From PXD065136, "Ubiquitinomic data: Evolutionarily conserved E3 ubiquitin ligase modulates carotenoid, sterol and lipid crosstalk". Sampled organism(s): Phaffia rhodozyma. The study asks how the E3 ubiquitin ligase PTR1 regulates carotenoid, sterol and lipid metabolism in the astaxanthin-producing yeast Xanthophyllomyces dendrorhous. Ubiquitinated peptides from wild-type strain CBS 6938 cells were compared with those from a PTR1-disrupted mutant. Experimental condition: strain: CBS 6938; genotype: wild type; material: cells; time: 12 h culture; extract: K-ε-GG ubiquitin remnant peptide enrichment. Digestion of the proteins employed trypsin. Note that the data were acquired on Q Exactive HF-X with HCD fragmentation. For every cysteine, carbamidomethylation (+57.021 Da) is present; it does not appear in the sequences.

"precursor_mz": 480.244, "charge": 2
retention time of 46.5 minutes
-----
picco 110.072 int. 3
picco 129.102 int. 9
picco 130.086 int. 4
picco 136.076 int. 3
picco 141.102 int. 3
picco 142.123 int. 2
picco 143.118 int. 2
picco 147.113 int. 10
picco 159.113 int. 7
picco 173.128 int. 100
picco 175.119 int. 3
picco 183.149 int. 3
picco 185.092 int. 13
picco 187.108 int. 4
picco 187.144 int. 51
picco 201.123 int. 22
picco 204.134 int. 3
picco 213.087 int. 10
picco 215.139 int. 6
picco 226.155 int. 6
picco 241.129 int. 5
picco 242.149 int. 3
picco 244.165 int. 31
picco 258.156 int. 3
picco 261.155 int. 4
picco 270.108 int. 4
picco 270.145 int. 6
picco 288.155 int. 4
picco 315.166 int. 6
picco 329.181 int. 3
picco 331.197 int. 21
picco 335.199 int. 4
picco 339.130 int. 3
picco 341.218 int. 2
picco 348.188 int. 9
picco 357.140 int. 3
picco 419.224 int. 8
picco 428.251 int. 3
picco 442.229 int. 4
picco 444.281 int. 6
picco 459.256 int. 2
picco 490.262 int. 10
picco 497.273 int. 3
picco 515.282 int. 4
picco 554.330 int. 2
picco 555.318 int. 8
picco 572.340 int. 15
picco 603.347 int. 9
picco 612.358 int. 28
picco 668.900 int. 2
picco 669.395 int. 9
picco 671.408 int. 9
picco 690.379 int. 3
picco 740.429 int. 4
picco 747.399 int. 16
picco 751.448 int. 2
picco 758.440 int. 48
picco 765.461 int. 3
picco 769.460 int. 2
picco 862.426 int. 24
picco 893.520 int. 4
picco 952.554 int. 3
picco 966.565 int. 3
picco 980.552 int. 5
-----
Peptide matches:
  PDGSLAASGGK, 99%
Calculated mass: 958.4720 Da; Share of listed intensity explained: 24%; Cleavages seen: 10 of 10; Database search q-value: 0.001; Protein match: G protein beta subunit-like protein (A0A0F7SLI5); Protein's organism: Phaffia rhodozyma; Specificity: one end was not made by the enzyme; Residues whose order the peaks leave open: none
Interpreted peaks: y1 147.113, y2 204.134, y3 261.155, y4 348.188, y5 419.224, y6 490.262, y7 603.347, y8 690.379, y9 747.399, y10 862.426, b2 213.087, b3 270.108, b4 357.140, y1-18 129.102, y1-17 130.086, y2-17 187.108, b4-18 339.130, a2 185.092, internal GSLA 329.181